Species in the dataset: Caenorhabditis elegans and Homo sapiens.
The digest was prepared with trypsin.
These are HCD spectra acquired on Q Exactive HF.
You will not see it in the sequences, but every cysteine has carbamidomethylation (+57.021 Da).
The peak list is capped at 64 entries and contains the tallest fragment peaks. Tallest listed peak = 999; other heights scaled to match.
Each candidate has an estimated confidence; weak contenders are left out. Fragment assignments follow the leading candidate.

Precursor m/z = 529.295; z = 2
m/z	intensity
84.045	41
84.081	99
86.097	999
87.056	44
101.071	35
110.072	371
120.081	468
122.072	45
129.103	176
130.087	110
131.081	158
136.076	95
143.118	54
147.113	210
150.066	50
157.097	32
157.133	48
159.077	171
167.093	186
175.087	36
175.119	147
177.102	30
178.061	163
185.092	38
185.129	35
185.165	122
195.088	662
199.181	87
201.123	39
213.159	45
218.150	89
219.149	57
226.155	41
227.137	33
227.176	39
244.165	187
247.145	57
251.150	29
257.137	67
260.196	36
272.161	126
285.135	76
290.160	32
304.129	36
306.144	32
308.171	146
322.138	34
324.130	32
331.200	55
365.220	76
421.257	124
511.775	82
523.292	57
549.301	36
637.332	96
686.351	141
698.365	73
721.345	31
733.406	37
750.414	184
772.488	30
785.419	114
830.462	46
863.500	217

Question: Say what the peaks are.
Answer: 175.119: y1 +R; 750.414: y6; 863.500: y7 +L; 195.088: b2 +GH; 308.171: b3 +L; 421.257: b4 +L; 637.332: b6 +TD; 290.160: b3-H2O; 167.093: a2; 199.181: int(LL-CO); 219.149: int(FV-CO); 227.176: int(LL); 247.145: int(FV); 251.150: int(HL); 86.097: imm(L/I); 110.072: imm(H); 120.081: imm(F)

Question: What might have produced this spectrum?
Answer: GHLLTDFVR (almost certain)

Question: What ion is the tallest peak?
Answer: The identity of the m/z 86.097 peak is imm(L/I): the immonium ion of leucine or isoleucine.

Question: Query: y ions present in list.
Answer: y1, y6 and y7.